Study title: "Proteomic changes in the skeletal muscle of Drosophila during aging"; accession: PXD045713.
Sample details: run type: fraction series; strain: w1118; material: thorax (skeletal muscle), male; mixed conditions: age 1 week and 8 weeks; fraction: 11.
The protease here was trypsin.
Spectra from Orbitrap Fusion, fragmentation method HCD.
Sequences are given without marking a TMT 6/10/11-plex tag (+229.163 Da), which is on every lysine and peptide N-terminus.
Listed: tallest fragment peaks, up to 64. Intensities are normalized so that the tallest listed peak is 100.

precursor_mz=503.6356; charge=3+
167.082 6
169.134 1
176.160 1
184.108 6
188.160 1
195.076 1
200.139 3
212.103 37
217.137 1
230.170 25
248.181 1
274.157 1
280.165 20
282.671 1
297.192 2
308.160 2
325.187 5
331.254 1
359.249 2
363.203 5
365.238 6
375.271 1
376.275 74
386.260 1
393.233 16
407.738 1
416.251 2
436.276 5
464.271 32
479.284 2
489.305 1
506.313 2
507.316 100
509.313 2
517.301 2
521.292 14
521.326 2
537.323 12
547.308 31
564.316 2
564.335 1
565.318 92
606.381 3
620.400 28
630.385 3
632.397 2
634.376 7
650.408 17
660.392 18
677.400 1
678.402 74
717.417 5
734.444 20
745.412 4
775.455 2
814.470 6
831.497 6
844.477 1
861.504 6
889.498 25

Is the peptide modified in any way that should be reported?
Negative.

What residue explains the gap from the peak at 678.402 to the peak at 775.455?
Subtraction gives 97.053, which matches the residue mass of proline (P) (97.053).

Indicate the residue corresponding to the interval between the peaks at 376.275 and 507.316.
The residue matching the gap of 131.041 is methionine (M), residue mass 131.040.

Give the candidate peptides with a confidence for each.
YATLPNIMK (confidence 99%)

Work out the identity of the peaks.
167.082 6 ?
169.134 1 ?
176.160 1 ?
184.108 6 int. PN-CO
188.160 1 ?
195.076 1 ?
200.139 3 ?
212.103 37 int. PN
217.137 1 ?
230.170 25 tag ion
248.181 1 ?
274.157 1 ?
280.165 20 ?
282.671 1 ?
297.192 2 ?
308.160 2 ?
325.187 5 int. LPN
331.254 1 ?
359.249 2 y1-NH3
363.203 5 ?
365.238 6 a1
375.271 1 ?
376.275 74 y1
386.260 1 ?
393.233 16 b1
407.738 1 y5-NH3(2+)
416.251 2 y5(2+)
436.276 5 a2
464.271 32 b2
479.284 2 ?
489.305 1 y2-H2O
506.313 2 ?
507.316 100 y2
509.313 2 ?
517.301 2 ?
521.292 14 ?
521.326 2 ?
537.323 12 a3
547.308 31 b3-H2O
564.316 2 ?
564.335 1 ?
565.318 92 b3
606.381 3 ?
620.400 28 y3
630.385 3 ?
632.397 2 ?
634.376 7 ?
650.408 17 a4
660.392 18 b4-H2O
677.400 1 ?
678.402 74 b4
717.417 5 y4-NH3
734.444 20 y4
745.412 4 ?
775.455 2 b5
814.470 6 y5-NH3
831.497 6 y5
844.477 1 ?
861.504 6 a6
889.498 25 b6

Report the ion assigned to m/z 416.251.
m/z 416.251 is assigned as y5(2+), that is, the last 5 residues (PNIMK), charge 2+.

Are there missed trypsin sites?
Zero missed sites.

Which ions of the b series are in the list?
b1, b2, b3, b4, b5 and b6.